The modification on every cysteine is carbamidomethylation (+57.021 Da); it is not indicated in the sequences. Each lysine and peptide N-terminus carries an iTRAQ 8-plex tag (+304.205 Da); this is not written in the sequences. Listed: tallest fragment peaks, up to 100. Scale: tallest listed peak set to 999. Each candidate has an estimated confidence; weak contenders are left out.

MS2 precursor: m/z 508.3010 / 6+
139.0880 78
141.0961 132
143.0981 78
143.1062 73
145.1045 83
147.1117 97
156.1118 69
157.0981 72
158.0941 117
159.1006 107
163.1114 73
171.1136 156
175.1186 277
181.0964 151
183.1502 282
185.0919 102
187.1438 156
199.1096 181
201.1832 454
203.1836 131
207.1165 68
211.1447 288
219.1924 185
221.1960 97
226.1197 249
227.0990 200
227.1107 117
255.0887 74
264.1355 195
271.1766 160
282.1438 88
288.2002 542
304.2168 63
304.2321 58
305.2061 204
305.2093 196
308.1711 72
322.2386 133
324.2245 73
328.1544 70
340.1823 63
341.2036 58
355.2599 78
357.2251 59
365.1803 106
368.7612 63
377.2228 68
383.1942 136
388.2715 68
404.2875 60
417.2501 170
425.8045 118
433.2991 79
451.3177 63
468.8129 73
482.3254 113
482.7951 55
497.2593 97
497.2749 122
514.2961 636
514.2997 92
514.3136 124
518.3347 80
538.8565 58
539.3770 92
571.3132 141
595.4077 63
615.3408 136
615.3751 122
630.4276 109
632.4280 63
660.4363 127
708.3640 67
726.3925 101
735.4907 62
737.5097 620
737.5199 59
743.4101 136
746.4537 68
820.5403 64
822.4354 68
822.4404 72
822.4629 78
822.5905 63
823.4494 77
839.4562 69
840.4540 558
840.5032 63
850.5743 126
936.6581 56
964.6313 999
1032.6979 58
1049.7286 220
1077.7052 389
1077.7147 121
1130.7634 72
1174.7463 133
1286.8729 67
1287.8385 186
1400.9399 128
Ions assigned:
ion	m/z
b3	964.6313
b1	737.5097
y7	840.4540
y2	288.2002
y1	175.1186
a4	1049.7286
cleaved tag	305.2093
b6	1287.8385
y3	417.2501
y2-NH3	271.1766
y5	615.3408
y6	743.4101
b7	1400.9399
y4-NH3	497.2749
b4	1077.7147
b2²⁺	425.8045
y1-NH3	158.0941
y6-NH3	726.3925
y4	514.2997
int. LPI	324.2245
y5²⁺	308.1711
y7-H2O	822.4404
int. PEL	340.1823
a2	822.5905
a3	936.6581
Best candidate: KLNLPILPTTTIGSFPQTPELR
Chance of being right: 0.99
Alternatives: none
Modifications: only the fixed ones
Theoretical neutral mass: 3043.7895 Da
Precursor error: -8.9 ppm
Matched intensity: 38%
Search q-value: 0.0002
Measured neutral mass: 3043.762 Da

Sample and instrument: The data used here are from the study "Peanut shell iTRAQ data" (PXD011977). Source organism: Arachis hypogaea. The sample: run type: fraction series; material: shell; extract: high-pH reversed-phase peptide fraction; itraq channels: mixed treatment conditions. The protein sample was treated with trypsin for digestion. MS used: TripleTOF 5600.